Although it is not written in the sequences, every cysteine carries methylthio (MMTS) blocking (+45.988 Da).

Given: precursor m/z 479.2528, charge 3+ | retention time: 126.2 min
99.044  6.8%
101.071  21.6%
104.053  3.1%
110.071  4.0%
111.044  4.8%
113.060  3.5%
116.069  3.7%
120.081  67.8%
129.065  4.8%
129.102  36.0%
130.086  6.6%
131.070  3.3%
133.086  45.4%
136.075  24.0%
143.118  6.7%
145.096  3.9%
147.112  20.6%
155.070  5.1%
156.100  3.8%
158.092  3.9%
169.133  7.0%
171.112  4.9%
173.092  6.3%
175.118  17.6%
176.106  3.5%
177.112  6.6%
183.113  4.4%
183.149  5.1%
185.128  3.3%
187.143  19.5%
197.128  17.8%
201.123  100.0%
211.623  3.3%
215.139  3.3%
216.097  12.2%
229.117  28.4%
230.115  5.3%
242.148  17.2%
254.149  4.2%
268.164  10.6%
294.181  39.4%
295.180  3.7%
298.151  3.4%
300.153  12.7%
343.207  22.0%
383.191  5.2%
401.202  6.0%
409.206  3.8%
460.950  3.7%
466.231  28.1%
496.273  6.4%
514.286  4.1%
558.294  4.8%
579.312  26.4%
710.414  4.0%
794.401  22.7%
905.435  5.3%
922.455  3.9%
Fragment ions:
| m/z | ion |
|---|---|
| 101.071 | imm Q |
| 120.081 | imm F |
| 129.102 | y1-18 |
| 130.086 | y1-17 |
| 143.118 | internal IG-28 |
| 145.096 | internal AT-28 |
| 147.112 | y1 |
| 171.112 | internal IG |
| 173.092 | internal AT |
| 185.128 | internal LA |
| 187.143 | internal TL-28 |
| 197.128 | internal TL-18 |
| 201.123 | a2 |
| 215.139 | internal TL |
| 216.097 | internal QS |
| 229.117 | b2 |
| 242.148 | internal LQ |
| 294.181 | y2 |
| 300.153 | b3 |
| 383.191 | b4-18 |
| 401.202 | b4 |
| 409.206 | y3 |
| 466.231 | y4 |
| 496.273 | b5-18 |
| 514.286 | b5 |
| 579.312 | y5 |
| 794.401 | y7 |
| 905.435 | y8-17 |
| 922.455 | y8 |
Peptide: DLATLQSQIGDFK
Match probability: 0.99
Modified residues: none; Mass error: +0.8 ppm; Explained intensity: 71%; Backbone bonds with an ion: 10 of 12; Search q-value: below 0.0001; Taxon: Saccharomyces cerevisiae; Neutral mass: 1434.737 Da; Residues whose order the peaks leave open: D1-L2, S7-Q8

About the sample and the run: Biological source: Saccharomyces cerevisiae. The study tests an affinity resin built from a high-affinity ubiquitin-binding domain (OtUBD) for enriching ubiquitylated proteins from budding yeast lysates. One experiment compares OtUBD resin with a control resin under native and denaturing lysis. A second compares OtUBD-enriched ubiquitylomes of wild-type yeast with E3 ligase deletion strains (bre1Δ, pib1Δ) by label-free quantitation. The enzyme used for digestion was trypsin. MS used: Q Exactive.